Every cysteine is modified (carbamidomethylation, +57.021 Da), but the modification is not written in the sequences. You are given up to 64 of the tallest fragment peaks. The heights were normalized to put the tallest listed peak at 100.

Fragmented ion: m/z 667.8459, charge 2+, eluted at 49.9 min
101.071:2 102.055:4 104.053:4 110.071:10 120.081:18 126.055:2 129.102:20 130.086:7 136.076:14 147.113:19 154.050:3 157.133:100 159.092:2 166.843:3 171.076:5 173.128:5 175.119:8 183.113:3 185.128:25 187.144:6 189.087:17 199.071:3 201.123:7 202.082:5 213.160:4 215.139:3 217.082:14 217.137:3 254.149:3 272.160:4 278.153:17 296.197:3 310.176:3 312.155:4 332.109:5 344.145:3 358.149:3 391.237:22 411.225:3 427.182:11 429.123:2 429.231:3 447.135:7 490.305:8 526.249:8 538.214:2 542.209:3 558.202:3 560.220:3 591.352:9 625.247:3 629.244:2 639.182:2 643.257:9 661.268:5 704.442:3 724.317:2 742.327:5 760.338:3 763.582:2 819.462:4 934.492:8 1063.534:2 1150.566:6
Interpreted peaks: 147.11: y1 +K, 278.15: y2 +M, 391.24: y3 +L, 490.31: y4 +V, 591.35: y5 +T, 704.44: y6 +L, 819.46: y7 +D, 934.49: y8 +D, 1063.53: y9 +E, 1150.57: y10 +S, 185.13: b2 +AL, 272.16: b3 +S, 129.10: y1-H2O, 130.09: y1-NH3, 254.15: b3-H2O, 157.13: a2, 173.13: int(LS-CO), 183.11: int(LS-H2O), 187.14: int(LT-CO), 189.09: int(SE-CO), 199.07: int(SE-H2O), 201.12: int(LS), 213.16: int(VL), 215.14: int(LT), 217.08: int(SE), 332.11: int(SED), 344.15: int(DDL), 429.23: int(DLTV), 447.14: int(SEDD), 102.06: E immonium, 104.05: M immonium
Peptide candidates:
1) ALSEDDLTVLMK [0.99]
PTMs: none
Chemical formula: C57H99N13O21S
Calculated monoisotopic mass: 1333.6799 Da
Precursor mass error: -2.0 ppm
Bonds covered: 10 of 11
Measured neutral mass: 1333.677 Da
Order taken from the database: A1-L2

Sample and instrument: Sample source (organism): Homo sapiens. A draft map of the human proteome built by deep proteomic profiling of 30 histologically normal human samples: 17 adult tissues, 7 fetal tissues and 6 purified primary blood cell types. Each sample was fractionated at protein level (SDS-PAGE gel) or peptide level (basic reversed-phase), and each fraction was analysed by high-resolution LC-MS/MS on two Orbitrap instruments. Experimental condition: clinical group: histologically normal; time: adult; material: monocytes; extract: basic reversed-phase peptide fractionation; method: basic reversed-phase fractionation, LTQ Orbitrap Velos; fraction: 09. Fragmentation by HCD.